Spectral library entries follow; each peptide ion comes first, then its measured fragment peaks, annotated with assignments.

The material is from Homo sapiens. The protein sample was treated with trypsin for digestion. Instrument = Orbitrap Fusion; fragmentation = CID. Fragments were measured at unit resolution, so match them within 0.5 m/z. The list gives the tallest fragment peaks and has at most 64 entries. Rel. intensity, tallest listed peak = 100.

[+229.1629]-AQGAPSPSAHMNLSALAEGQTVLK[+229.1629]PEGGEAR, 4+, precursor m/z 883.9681
454.24 8
489.37 14 y5
529.41 7 a4
553.49 19
557.28 22 b4
558.34 8 b4 iso1
567.42 53 b10^2+
593.44 13 y9^2+
633.02 22 b11^2+
689.98 52 b12^2+
715.34 35 y7
716.46 8 y7 iso1
723.62 11
741.39 24 b6
746.53 47 b13^2+
747.43 11
781.09 22
786.16 27 y13^2+
790.12 15 b14^2+
816.57 26 b15-H2O^2+
817.67 10
825.65 20 b15^2+
838.46 8 b7
840.87 10
846.68 40 y22^3+
850.56 26 y14^2+
852.76 11
856.81 8
859.58 10
862.79 8
875.13 14
917.72 19 b17^2+
926.48 11
931.59 15 y25^3+
932.34 10
940.46 43 b24^3+
941.46 9
942.84 43 y16^2+
943.80 11
978.19 40 y17^2+
981.87 11 b18^2+
982.75 24
996.59 53 b9
997.52 11 b9 iso1
1020.88 8
1021.76 69 y18^2+
1022.71 17
1069.57 10
1072.66 7 y8
1073.65 9
1074.58 10 b20^2+
1078.38 38 y19^2+ or y30^3+
1090.80 8
1096.73 8 b29^3+
1102.26 10
1125.66 7
1127.28 13
1135.30 100 y20^2+
1136.20 24
1140.68 7
1200.90 65 y21^2+
1201.80 16
1231.35 10 b23^2+
1239.87 8
Confidence in the match: 99%

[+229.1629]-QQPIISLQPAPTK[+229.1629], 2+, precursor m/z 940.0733
358.28 10 b1
376.25 8 y1
486.31 39 b2
574.39 60 y3
575.32 8 y3 iso1
645.49 11 y4
668.48 8 a4
696.44 19 b4
742.50 100 y5
743.37 17 y5 iso1
752.46 16
781.50 11 a5
809.65 45 b5
810.60 8 b5 iso1
829.11 16
852.59 10 y6-H2O
853.52 39 y6-NH3
854.47 10 y6-NH3 iso1
876.01 9
886.71 9
896.56 13 b6
906.76 14
908.13 19
909.17 15
910.68 12
912.25 8
915.09 8
918.89 18
919.67 14
920.95 9
922.33 21
923.96 25
925.10 9
927.67 15
928.53 10
931.46 12
953.32 9
967.84 9
983.75 15 y7
991.61 17 b7-H2O
1009.71 21 b7
1010.60 14 b7 iso1
1024.34 11
1035.65 9
1069.99 8
1070.69 31 y8
1071.68 11 y8 iso1
1082.31 11
1096.99 8
1109.78 10 a8
1116.06 15
1124.68 9
1137.72 92 b8
1138.69 35 b8 iso1
1139.70 9
1147.95 9
1183.78 17 y9
1214.70 10
1238.73 13
1305.86 31 b10
1306.90 11 b10 iso1
1393.94 53 y11
1395.01 17 y11 iso1
1522.08 10 y12
Confidence in the match: 99%

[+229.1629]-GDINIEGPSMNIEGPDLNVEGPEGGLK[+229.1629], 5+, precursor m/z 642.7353
229.14 14
371.82 35
376.22 100 y1
377.22 18 y1 iso1
415.53 25
427.48 12
436.20 42
437.09 13
443.91 64 y7^2+
464.96 36
489.41 19 y2
490.23 12
508.57 44
528.92 20
546.55 29
553.19 12
557.81 16 y9^2+
587.15 19
603.41 24 y4
613.26 25
614.96 31 y10^2+
618.50 18
622.39 16
625.51 23
629.28 69 b4
630.34 19 b4 iso1
631.27 16
632.43 14
633.80 18
672.37 36
681.53 19
705.30 27
709.80 60
714.09 13
726.72 20
729.32 17
732.78 27
736.09 64
736.96 19
741.36 12
742.41 32 b5
743.46 24
762.15 14
775.51 17
777.62 26 y13^2+
780.99 36
791.47 12 b13-H2O^2+
797.28 13
800.58 35 b13^2+
806.14 73 y14^2+
807.15 24
829.58 19 y6
858.53 15
870.32 16 y15^2+
871.35 48 b6
872.57 18
886.62 16 y7
902.20 15
908.01 18
908.85 19
928.52 20 b7
982.91 16
1056.57 63
1057.59 31
Confidence in the match: 99%